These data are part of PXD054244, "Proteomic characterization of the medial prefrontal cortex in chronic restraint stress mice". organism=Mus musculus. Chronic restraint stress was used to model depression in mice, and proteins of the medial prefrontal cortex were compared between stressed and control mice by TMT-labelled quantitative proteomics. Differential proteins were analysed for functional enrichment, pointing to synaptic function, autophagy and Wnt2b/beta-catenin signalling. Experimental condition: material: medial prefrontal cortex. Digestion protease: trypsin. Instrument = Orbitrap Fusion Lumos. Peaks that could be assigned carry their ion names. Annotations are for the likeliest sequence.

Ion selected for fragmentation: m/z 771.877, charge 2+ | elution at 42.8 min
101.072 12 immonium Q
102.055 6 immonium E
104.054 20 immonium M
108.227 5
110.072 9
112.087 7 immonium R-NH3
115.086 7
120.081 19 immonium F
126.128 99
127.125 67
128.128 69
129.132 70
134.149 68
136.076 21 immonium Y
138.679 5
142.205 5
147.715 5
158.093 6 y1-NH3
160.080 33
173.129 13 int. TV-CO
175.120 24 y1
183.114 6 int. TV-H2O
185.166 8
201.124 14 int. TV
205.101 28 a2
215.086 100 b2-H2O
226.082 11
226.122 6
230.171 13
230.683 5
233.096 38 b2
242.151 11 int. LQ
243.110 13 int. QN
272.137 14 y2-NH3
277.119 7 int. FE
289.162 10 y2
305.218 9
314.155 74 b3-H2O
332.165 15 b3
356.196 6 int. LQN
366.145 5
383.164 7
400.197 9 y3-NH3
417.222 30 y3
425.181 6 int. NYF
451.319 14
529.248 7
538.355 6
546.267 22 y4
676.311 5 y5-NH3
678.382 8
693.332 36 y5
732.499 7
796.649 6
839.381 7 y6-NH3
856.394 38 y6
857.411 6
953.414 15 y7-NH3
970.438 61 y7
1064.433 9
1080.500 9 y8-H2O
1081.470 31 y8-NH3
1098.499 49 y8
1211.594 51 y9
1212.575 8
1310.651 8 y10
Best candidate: MTVLQNYFEQNR (99%)
Formula: C67H103N19O21S; Monoisotopic mass: 1541.7297 Da; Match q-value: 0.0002; Taxon: Mus musculus; Residues whose order the peaks leave open: M1-T2